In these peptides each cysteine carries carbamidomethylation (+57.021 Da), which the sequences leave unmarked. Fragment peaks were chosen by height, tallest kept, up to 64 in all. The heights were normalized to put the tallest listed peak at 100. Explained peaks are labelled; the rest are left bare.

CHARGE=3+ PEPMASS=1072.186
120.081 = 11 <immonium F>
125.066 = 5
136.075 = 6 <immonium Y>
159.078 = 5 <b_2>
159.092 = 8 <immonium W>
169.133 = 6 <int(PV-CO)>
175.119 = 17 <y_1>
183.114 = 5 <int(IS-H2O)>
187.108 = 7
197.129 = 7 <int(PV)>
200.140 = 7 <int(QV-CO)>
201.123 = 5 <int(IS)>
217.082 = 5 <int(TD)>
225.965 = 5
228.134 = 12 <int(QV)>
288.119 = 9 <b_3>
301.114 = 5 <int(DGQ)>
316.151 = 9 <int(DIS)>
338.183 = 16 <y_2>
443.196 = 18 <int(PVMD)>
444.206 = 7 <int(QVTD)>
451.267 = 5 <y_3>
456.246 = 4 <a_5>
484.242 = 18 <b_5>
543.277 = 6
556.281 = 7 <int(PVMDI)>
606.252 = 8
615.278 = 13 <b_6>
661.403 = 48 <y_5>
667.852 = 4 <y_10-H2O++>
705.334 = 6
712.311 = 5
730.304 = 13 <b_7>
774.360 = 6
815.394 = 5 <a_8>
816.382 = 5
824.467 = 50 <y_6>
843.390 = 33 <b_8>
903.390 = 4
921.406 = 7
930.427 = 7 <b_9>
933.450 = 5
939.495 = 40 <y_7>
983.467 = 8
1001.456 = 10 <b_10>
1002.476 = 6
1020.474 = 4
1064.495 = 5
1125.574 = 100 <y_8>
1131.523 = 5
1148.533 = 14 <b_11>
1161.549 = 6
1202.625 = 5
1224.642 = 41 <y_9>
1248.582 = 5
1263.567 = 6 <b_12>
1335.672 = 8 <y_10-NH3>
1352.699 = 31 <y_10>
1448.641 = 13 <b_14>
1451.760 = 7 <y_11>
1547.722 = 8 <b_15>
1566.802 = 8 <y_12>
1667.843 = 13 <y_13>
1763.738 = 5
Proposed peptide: TGEPVMDISAFDGQVTDVQVWDYPLLYR (99%)
Calculated monoisotopic mass: 3213.5329 Da; Explained intensity: 85%; Bonds covered: 23 of 27; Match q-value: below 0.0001

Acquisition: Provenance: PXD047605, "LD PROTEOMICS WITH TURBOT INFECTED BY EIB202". Source organism: Scophthalmus maximus. Recorded for this sample: material: liver lipid droplets; time: 48 hours post-injection; treatment: PBS injection (control). Enzymatic digestion was performed using trypsin. Which instrument and fragmentation? Q Exactive HF and HCD.